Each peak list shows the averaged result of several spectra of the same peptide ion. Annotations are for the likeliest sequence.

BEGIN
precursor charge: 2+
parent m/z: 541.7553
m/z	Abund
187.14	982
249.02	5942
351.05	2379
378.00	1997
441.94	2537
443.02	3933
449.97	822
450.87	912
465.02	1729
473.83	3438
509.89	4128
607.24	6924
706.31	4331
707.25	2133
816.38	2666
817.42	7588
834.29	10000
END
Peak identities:
| m/z | ion |
|---|---|
| 607.24 | y5 |
| 706.31 | y6 |
| 834.29 | y7 |
| 249.02 | b2 |
| 816.38 | y7-H2O |
| 707.25 | y6 isotope |
Candidate: TM[Oxidation]QVETTEK
Reliability: very likely, 90%
Modifications: oxidation on M2
Chemical formula: C43H75N11O19S
Intensity explained: 51%
Backbone bonds with an ion: 3 of 8

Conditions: The sample derives from Zea mays. MS2 fragmentation method: HCD. Fragment m/z values are accurate only to about 0.5.